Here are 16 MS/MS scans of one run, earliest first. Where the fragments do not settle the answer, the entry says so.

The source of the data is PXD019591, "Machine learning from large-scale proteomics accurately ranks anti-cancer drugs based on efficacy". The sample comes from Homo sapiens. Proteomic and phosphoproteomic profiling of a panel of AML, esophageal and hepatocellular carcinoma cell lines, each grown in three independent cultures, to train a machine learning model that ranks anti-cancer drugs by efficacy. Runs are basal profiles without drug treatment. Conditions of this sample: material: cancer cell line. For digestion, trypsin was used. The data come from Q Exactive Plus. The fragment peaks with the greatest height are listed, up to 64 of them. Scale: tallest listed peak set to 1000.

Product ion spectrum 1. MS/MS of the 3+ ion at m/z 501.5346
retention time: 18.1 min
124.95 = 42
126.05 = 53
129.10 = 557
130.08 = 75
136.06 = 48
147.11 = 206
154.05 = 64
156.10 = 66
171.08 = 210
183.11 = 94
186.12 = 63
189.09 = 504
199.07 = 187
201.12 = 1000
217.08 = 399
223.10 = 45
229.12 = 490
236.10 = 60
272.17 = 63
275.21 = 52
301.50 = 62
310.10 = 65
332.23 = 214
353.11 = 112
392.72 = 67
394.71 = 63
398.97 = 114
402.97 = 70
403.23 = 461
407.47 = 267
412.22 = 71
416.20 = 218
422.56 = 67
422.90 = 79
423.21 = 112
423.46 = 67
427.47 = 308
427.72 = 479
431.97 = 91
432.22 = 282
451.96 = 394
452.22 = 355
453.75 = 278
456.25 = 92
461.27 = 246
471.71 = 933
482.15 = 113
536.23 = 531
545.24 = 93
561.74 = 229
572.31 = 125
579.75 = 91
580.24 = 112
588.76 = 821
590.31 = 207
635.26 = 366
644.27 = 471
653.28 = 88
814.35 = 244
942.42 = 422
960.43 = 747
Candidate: VESEES[+79.9663]GDEEGKK
Certainty: very high, 99%
Chemical formula: C56H92N15O31P; Cleavages seen: 6 of 12; Protein's organism: Homo sapiens; Order not shown by the fragments: V1-E2, S3-D8
Labelled peaks: 129.10 y1-H2O; 147.11 y1; 201.12 a2; 229.12 b2; 275.21 y2; 332.23 y3; 416.20 y8-H3PO4++; 461.27 y4; 545.24 y10-H3PO4++; 572.31 y5-H2O; 588.76 y11-H3PO4++; 590.31 y5; 653.28 y12-H3PO4++; 960.43 y9-H3PO4

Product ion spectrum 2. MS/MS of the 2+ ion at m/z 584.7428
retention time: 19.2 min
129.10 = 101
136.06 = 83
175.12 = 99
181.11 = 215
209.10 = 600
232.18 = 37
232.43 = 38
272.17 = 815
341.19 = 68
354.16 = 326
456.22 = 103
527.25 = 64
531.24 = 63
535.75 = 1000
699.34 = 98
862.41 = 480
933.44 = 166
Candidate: HAYKDDS[+79.9663]PR
Certainty: high, 95%
Chemical formula: C46H70N15O19P; Cleavages seen: 3 of 8; Protein's organism: Homo sapiens; Order not shown by the fragments: H1-A2, Y3-S7
Labelled peaks: 175.12 y1; 181.11 a2; 209.10 b2; 272.17 y2; 341.19 y3-H3PO4; 354.16 b3-H2O; 456.22 y4-H3PO4; 535.75 parent-H3PO4++; 699.34 y6-H3PO4; 862.41 y7-H3PO4; 933.44 y8-H3PO4

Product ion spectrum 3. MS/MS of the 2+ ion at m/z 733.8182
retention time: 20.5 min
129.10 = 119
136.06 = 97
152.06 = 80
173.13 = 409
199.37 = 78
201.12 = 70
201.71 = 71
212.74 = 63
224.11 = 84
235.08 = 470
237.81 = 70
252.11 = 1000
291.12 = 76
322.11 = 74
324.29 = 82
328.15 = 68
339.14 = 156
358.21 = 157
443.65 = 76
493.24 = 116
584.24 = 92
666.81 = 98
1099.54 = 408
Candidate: NHSSGTVSATS[+79.9663]PNK
Certainty: low, 50%
Other candidates: NHSSGTVS[+79.9663]ATSPNK [very low, 25%]; NHSSGTVSAT[+79.9663]SPNK [very low, 10%]; something else [very low, 15%]
Protein's organism: Homo sapiens
Labelled peaks, assuming the first: 129.10 y1-H2O; 173.13 int. TV-CO; 201.12 int. TV; 224.11 a2; 235.08 b2-NH3; 252.11 b2; 322.11 b3-NH3; 339.14 b3; 358.21 y3; 584.24 b6

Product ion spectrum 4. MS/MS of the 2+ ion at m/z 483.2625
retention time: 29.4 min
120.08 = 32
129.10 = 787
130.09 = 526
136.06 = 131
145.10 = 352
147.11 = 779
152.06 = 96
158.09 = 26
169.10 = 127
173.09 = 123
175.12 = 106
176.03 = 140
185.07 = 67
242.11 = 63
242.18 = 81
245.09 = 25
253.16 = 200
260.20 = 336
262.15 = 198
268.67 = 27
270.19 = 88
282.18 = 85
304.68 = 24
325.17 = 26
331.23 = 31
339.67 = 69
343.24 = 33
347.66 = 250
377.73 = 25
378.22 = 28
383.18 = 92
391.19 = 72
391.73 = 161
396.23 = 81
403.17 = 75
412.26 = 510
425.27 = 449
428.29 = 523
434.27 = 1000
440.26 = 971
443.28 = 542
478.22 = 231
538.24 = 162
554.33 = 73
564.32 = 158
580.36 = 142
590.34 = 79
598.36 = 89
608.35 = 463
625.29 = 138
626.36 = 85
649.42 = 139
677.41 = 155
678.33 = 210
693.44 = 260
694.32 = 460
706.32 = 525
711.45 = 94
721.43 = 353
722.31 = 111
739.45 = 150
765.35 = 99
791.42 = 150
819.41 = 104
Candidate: LRTS[+79.9663]PALK
Certainty: high, 85%
Other candidates: LRT[+79.9663]SPALK [very low, 10%]
Chemical formula: C39H73N12O14P; Cleavages seen: 5 of 7; Protein's organism: Homo sapiens; Order not shown by the fragments: L1-R2, T3-S4
Labelled peaks, assuming the first: 129.10 y1-H2O; 130.09 y1-NH3; 147.11 y1; 169.10 int. PA; 242.18 y2-H2O; 253.16 b2-NH3; 260.20 y2; 270.19 b2; 282.18 int. PAL; 304.68 b6-H3PO4++; 331.23 y3; 343.24 a3; 377.73 y7-H3PO4++; 428.29 y4; 434.27 parent-H3PO4++; 440.26 b4-H3PO4; 538.24 b4; 598.36 y6-H3PO4; 608.35 b6-H3PO4; 678.33 a6; 706.32 b6; 721.43 b7-H3PO4; 791.42 a7; 819.41 b7

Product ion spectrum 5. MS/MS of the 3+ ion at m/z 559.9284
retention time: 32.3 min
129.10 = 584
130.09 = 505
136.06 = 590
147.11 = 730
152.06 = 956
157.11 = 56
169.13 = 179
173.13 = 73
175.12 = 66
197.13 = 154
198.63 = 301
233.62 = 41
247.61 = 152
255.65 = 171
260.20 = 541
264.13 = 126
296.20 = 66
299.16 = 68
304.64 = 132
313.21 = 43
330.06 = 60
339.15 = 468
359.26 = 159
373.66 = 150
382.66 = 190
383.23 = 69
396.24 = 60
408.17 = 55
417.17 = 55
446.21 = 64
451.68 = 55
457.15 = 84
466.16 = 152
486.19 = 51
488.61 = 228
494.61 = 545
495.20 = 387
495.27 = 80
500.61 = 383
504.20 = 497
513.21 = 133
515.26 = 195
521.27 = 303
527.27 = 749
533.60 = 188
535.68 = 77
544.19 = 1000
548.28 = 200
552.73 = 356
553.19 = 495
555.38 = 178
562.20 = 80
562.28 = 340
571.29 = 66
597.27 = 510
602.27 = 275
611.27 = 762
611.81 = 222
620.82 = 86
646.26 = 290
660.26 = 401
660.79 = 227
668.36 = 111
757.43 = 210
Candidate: RRT[+79.9663]NS[+79.9663]SSSSPVVLK
Certainty: moderate, 70%
Other candidates: RRT[+79.9663]NSS[+79.9663]SSSPVVLK [very low, 15%]; RRT[+79.9663]NSSSSS[+79.9663]PVVLK [very low, 5%]
Protein's organism: Homo sapiens
Labelled peaks, assuming the first: 129.10 y1-H2O; 130.09 y1-NH3; 147.11 y1; 157.11 b2++; 198.63 b3-H3PO4++; 247.61 b3++; 255.65 b4-H3PO4++; 260.20 y2; 296.20 int. PVV; 304.64 b4++; 313.21 b2; 339.15 b5-H3PO4++; 359.26 y3; 382.66 b6-H3PO4++; 383.23 int. SPVV; 396.24 b3-H3PO4; 466.16 b7-H2O++; 513.21 b9-H3PO4++; 527.27 parent-H3PO4+++; 553.19 b9-H2O++; 555.38 y5; 562.20 b9++; 611.27 b11-H3PO4++; 660.26 b11++

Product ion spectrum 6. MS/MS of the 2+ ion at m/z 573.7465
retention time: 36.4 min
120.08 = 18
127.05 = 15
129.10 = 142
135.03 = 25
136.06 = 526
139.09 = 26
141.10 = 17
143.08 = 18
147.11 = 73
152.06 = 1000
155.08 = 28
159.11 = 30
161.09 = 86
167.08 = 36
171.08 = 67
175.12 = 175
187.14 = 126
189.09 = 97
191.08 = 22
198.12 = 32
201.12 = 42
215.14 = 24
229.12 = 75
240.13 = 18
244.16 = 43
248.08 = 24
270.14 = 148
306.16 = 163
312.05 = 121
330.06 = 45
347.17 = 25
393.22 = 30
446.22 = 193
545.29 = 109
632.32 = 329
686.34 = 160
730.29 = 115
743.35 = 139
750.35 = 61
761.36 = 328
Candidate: TSVESVGT[+79.9663]MR
Certainty: high, 95%
Chemical formula: C42H76N13O20PS; Cleavages seen: 4 of 9; Protein's organism: Homo sapiens; Order not shown by the fragments: T1-S2, V3-E4, S5-T8
Labelled peaks: 161.09 a2; 171.08 b2-H2O; 175.12 y1; 189.09 b2; 201.12 int. VE-CO; 229.12 int. VE; 270.14 b3-H2O; 306.16 y2; 446.22 y4-H3PO4; 545.29 y5-H3PO4; 632.32 y6-H3PO4; 730.29 y6; 743.35 b8-H3PO4; 761.36 y7-H3PO4

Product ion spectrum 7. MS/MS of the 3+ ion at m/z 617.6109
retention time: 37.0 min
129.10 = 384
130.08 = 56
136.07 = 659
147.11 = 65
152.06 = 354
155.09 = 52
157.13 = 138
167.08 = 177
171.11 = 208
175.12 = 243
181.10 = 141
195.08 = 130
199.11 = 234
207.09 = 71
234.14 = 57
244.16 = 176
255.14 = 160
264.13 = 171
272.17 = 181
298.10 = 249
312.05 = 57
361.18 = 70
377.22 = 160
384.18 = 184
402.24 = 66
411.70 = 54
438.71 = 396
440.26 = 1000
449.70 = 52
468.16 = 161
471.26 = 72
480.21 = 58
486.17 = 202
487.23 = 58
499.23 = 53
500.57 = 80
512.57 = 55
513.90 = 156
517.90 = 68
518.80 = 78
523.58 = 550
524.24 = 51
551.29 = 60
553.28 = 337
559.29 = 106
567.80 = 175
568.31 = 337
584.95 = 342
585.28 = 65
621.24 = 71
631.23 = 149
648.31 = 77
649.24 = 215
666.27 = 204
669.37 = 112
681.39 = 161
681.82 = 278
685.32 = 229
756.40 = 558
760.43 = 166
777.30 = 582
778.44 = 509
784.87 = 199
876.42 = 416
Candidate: HC[+57.0215]STYQPTPPLS[+79.9663]PASK
Certainty: very high, 99%
Chemical formula: C77H120N21O28PS; Cleavages seen: 8 of 15; Protein's organism: Homo sapiens; Order not shown by the fragments: H1-C2, S3-T4, P7-T8, P9-S12, P13-A14
Labelled peaks: 129.10 y1-H2O; 147.11 y1; 234.14 y2; 298.10 b2; 402.24 y4; 438.71 y8++; 468.16 b4-H2O; 471.26 y5-H3PO4; 480.21 int. STYQ; 486.17 b4; 584.95 parent-H3PO4+++; 621.24 a5; 631.23 b5-H2O; 649.24 b5; 681.39 y7-H3PO4; 777.30 b6; 778.44 y8-H3PO4; 876.42 y8

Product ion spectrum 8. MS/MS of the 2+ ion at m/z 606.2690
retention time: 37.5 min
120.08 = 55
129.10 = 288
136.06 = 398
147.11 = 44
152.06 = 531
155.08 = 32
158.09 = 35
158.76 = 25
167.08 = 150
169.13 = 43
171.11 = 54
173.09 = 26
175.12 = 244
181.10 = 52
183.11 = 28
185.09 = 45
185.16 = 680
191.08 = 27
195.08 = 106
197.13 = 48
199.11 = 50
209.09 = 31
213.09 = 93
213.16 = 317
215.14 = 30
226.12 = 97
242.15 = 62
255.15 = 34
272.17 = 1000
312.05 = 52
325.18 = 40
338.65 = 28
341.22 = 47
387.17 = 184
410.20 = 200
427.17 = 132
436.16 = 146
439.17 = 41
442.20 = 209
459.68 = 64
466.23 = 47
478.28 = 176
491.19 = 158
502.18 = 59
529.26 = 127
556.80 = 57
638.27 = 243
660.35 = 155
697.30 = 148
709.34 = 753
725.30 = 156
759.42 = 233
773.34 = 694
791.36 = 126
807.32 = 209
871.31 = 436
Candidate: VIQPM[+15.9949]GMS[+79.9663]PR
Certainty: high, 95%
Chemical formula: C47H83N14O17PS2; Cleavages seen: 5 of 9; Protein's organism: Homo sapiens; Order not shown by the fragments: V1-I2, P4-M7
Labelled peaks: 158.09 y1-NH3; 175.12 y1; 185.16 a2; 213.16 b2; 226.12 int. QP; 242.15 int. IQ; 255.15 y2-NH3; 272.17 y2; 338.65 y6-H3PO4++; 341.22 b3; 387.17 y7-H3PO4++; 436.16 y7++; 439.17 y3; 491.19 y8-H2O++; 529.26 y5-H3PO4; 773.34 y7-H3PO4; 807.32 y7-CH4SO; 871.31 y7

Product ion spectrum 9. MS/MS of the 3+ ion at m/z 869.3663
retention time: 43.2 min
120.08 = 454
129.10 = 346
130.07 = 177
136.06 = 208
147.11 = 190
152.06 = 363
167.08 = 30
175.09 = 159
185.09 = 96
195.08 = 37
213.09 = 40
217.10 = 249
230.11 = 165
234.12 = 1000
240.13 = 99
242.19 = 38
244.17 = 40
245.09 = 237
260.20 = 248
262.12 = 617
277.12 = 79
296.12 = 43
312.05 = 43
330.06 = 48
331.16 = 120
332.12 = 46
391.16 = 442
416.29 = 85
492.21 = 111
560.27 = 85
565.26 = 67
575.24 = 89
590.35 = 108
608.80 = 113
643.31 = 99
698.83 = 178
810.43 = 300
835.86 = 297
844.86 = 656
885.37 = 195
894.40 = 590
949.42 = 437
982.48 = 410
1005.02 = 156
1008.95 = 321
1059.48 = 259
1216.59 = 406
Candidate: NFETTQVC[+57.0215]NES[+79.9663]PHGDGYSSGVIK
Certainty: very high, 99%
Chemical formula: C106H161N30O43PS; Cleavages seen: 11 of 22; Protein's organism: Homo sapiens; Order not shown by the fragments: N1-F2, T5-S11, G14-D15, G16-Y17, G20-V21
Labelled peaks: 120.08 F immonium; 129.10 y1-H2O; 147.11 y1; 230.11 int. TQ; 234.12 a2; 242.19 y2-H2O; 245.09 b2-NH3; 260.20 y2; 262.12 b2; 277.12 int. FE; 331.16 int. TTQ; 391.16 b3; 416.29 y4; 492.21 b4; 560.27 y11++; 575.24 b5-H2O; 590.35 y6; 608.80 y12++; 643.31 y13-H3PO4++; 810.43 y8; 844.86 y16-H3PO4++; 894.40 y17-H3PO4++; 982.48 y10; 1008.95 y19-H3PO4++; 1059.48 y20-H3PO4++; 1216.59 y12

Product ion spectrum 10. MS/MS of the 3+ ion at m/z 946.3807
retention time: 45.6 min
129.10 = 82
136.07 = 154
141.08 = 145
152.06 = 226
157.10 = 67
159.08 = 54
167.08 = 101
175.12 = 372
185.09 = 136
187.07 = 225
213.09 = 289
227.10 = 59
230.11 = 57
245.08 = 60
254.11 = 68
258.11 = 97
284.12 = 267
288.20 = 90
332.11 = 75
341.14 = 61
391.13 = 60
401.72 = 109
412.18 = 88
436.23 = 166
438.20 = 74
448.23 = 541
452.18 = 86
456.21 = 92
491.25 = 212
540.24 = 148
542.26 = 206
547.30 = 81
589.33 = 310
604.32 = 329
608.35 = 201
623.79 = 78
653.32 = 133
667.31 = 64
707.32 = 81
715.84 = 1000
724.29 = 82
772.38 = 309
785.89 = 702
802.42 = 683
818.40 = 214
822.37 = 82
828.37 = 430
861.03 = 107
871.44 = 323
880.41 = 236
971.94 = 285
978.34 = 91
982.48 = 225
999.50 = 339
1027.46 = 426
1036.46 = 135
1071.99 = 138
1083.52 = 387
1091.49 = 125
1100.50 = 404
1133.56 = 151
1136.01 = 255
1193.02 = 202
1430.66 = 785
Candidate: MGSDGESDQASGTSSDEVQS[+79.9663]PTGVC[+57.0215]LR
Certainty: high, 90%
Chemical formula: C106H174N33O52PS2; Cleavages seen: 8 of 26; Protein's organism: Homo sapiens; Order not shown by the fragments: M1-D4, G5-A10, S11-S20, P21-T22
Labelled peaks: 175.12 y1; 288.20 y2; 332.11 int. ESD; 391.13 b4; 401.72 y7++; 436.23 y8-H3PO4++; 448.23 y3; 540.24 y9-H2O++; 547.30 y4; 604.32 y5; 802.42 y7; 871.44 y8-H3PO4; 978.34 b10; 999.50 y9-H3PO4

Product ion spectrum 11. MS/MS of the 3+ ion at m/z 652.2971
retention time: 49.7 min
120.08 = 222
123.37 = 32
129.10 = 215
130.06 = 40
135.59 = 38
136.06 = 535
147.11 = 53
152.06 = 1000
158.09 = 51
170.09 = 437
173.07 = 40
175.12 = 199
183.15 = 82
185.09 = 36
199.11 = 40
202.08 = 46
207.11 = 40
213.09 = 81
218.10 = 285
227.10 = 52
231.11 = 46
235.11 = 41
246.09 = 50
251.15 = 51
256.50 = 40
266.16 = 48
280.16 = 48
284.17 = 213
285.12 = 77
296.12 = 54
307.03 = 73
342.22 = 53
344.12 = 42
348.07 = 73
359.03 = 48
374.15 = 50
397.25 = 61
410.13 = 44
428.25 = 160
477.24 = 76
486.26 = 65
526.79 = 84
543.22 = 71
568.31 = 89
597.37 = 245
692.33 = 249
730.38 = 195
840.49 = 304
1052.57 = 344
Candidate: NMQFSNT[+79.9663]PDSGVSLLHK
Certainty: high, 95%
Chemical formula: C80H128N23O30PS; Cleavages seen: 8 of 16; Protein's organism: Homo sapiens; Order not shown by the fragments: N1-M2, F4-T7, P8-D9, S10-V12, S13-L14
Labelled peaks: 120.08 F immonium; 129.10 y1-H2O; 147.11 y1; 218.10 a2; 246.09 b2; 266.16 y2-H2O; 284.17 y2; 374.15 b3; 397.25 y3; 526.79 y10++; 568.31 y11-H3PO4++; 597.37 y5; 840.49 y8; 1052.57 y10

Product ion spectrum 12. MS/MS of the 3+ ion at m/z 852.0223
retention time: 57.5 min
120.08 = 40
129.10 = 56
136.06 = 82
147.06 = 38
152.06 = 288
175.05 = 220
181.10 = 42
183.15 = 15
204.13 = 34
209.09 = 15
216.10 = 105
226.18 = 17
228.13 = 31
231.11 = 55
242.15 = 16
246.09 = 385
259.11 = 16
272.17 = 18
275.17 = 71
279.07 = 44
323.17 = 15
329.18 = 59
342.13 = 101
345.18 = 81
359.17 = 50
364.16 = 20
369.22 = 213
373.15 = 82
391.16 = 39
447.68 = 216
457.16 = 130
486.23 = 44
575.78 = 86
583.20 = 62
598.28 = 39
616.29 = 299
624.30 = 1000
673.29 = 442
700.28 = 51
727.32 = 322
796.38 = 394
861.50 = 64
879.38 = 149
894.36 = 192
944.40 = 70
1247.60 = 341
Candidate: EFNLDDNIPEDDSGVPT[+79.9663]PEDAGK
Certainty: low, 60%
Other candidates: something else [low, 40%]
Labelled peaks: 120.08 F immonium; 129.10 y1-H2O; 204.13 y2; 259.11 b2-H2O; 275.17 y3; 342.13 int. PED; 373.15 b3-H2O; 391.16 b3; 447.68 y8++; 457.16 int. PEDD; 486.23 b4-H2O; 598.28 y6-H2O; 616.29 y6; 796.38 y8-H3PO4; 894.36 y8; 944.40 b8-NH3

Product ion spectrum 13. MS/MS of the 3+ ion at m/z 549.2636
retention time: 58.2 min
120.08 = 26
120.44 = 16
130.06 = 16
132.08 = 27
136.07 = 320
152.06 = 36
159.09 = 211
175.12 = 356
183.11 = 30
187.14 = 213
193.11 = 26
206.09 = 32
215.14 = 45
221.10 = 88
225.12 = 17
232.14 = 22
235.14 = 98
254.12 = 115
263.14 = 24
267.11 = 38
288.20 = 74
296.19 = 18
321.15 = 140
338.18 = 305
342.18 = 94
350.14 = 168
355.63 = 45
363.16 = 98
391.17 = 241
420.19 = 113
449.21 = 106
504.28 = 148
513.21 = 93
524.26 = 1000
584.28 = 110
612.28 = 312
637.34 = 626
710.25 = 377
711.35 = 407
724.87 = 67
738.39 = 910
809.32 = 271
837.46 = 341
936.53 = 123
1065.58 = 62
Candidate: VYT[+79.9663]HEVVTLWYR
Certainty: very high, 99%
Chemical formula: C75H109N18O22P; Cleavages seen: 9 of 11; Protein's organism: Homo sapiens; Order not shown by the fragments: V1-Y2, T3-H4
Labelled peaks: 159.09 W immonium; 175.12 y1; 187.14 int. TL-CO; 215.14 int. TL; 235.14 a2; 254.12 y3-NH3++; 263.14 b2; 267.11 int. HE; 321.15 y2-NH3; 338.18 y2; 355.63 b5++; 524.26 y3; 612.28 b5-H3PO4; 637.34 y4; 710.25 b5; 711.35 b6-H3PO4; 724.87 y11-H3PO4++; 738.39 y5; 809.32 b6; 837.46 y6; 936.53 y7; 1065.58 y8

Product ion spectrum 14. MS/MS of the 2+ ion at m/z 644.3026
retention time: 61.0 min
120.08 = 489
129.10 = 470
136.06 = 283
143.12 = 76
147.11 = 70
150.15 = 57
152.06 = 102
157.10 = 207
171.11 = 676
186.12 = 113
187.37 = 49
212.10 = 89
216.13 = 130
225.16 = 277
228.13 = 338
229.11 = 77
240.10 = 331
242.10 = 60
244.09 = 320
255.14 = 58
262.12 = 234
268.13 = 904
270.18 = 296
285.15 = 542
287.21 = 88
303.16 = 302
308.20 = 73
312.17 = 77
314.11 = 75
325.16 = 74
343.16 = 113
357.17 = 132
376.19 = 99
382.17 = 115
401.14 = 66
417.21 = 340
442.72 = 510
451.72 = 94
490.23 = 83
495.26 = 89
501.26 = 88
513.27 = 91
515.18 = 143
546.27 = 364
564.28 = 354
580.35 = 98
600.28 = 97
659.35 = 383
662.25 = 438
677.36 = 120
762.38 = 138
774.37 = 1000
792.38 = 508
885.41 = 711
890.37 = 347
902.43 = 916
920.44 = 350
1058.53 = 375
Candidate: LGVQDLFNSS[+79.9663]K
Certainty: high, 85%
Other candidates: LGVQDLFNS[+79.9663]SK [very low, 15%]
Chemical formula: C53H87N14O21P; Cleavages seen: 9 of 10; Protein's organism: Homo sapiens; Order not shown by the fragments: L1-G2
Labelled peaks, assuming the first: 120.08 F immonium; 129.10 y1-H2O; 143.12 a2; 147.11 y1; 171.11 b2; 216.13 y2-H3PO4; 270.18 b3; 285.15 int. GVQ; 303.16 y3-H3PO4; 314.11 y2; 357.17 int. QDL; 376.19 int. DLF; 401.14 y3; 417.21 y4-H3PO4; 490.23 int. DLFN; 495.26 b5-H2O; 513.27 b5; 515.18 y4; 564.28 y5-H3PO4; 662.25 y5; 677.36 y6-H3PO4; 792.38 y7-H3PO4; 890.37 y7; 920.44 y8-H3PO4

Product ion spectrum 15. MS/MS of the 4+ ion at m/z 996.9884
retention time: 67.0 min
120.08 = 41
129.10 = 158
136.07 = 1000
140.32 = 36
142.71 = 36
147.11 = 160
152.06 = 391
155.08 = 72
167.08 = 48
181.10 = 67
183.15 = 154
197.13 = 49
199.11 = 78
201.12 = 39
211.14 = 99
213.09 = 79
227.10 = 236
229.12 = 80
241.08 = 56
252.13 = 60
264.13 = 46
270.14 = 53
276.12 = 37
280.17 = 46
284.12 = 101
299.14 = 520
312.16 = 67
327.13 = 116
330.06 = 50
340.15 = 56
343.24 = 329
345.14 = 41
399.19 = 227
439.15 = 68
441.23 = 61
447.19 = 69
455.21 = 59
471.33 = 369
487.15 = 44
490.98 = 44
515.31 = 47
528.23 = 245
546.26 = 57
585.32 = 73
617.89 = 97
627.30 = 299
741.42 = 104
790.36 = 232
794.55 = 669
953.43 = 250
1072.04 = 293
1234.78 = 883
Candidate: YYPTAEEVY[+79.9663]GPEVETIVQEEDTQPLTEPIIKPVK
Certainty: very low, 30%
Other candidates: YYPTAEEVYGPEVET[+79.9663]IVQEEDTQPLTEPIIKPVK [very low, 20%]; YYPTAEEVYGPEVETIVQEEDT[+79.9663]QPLTEPIIKPVK [very low, 10%]; something else [low, 40%]
Labelled peaks, assuming the first: 129.10 y1-H2O; 147.11 y1; 252.13 int. PTA-H2O; 270.14 int. PTA; 284.12 int. GPE; 299.14 a2; 327.13 b2; 343.24 y3; 399.19 int. PTAE; 441.23 int. PLTE; 455.21 int. PEVE; 471.33 y4; 528.23 int. PTAEE; 617.89 y11++; 627.30 int. PTAEEV; 794.55 y7; 953.43 b8; 1234.78 y11

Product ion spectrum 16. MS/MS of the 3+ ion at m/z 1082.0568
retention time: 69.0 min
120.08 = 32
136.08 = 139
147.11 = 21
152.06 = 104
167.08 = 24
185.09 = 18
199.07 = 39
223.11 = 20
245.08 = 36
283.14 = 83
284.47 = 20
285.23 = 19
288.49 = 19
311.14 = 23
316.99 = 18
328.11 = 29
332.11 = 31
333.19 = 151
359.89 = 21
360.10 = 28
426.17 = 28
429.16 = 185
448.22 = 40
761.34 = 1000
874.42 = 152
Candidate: YFDTNS[+79.9663]EVEEES[+79.9663]EEDEDYIPSEDWK
Certainty: very low, 30%
Other candidates: YFDT[+79.9663]NSEVEEES[+79.9663]EEDEDYIPSEDWK [very low, 20%]; YFDT[+79.9663]NS[+79.9663]EVEEESEEDEDYIPSEDWK [very low, 15%]; YFDTNSEVEEES[+79.9663]EEDEDY[+79.9663]IPSEDWK [very low, 10%]; something else [very low, 25%]
Labelled peaks, assuming the first: 120.08 F immonium; 136.08 Y immonium; 147.11 y1; 167.08 int. PS-H2O; 185.09 int. PS; 245.08 int. ED; 283.14 a2; 311.14 b2; 332.11 int. SED; 333.19 y2; 360.10 int. DED; 426.17 b3; 429.16 int. PSED; 448.22 y3; 761.34 y6; 874.42 y7